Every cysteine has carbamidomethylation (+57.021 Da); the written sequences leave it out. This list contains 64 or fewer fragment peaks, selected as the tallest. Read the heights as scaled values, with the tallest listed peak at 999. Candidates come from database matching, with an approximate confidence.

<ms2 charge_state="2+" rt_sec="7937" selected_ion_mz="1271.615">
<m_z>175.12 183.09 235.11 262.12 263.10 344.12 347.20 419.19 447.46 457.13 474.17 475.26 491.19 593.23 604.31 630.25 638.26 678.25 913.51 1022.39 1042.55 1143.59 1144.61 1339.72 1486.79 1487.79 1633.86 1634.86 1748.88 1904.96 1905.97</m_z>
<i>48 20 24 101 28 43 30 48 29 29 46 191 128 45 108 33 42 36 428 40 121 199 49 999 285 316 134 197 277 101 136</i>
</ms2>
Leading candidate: FNNDFGVDFFPVTEPVIEGAATR [99%]
PTMs: none | Share of listed intensity explained: 93% | Source protein: Tryptophan--tRNA ligase (trpS, Q5LWF0) | Protein positions: 169-191 | Order not shown by the fragments: F1-N2, N3-D4, G6-V7, P11-V12, P15-I17, G19-A20, A21-T22
Annotated peaks: [(175.12, "y1"), (235.11, "internal DF-28"), (262.12, "b2"), (263.10, "internal DF"), (344.12, "internal NND"), (347.20, "y3"), (419.19, "internal DFGV"), (474.17, "b4-17"), (475.26, "y5"), (491.19, "b4"), (604.31, "y6"), (678.25, "b6-17"), (913.51, "y9"), (1042.55, "y10"), (1143.59, "y11"), (1339.72, "y13"), (1486.79, "y14"), (1487.79, "y14 isotope"), (1633.86, "y15"), (1634.86, "y15 isotope"), (1748.88, "y16"), (1904.96, "y18"), (1905.97, "y18 isotope")]

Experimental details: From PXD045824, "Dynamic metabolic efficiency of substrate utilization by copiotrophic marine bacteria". The study's record names Alteromonas macleodii and Ruegeria pomeroyi DSS-3. Recorded for this sample: strain: DSS-3; material: cells; medium: acetate. Peptides were generated by digestion with trypsin. Data acquired on Orbitrap Fusion.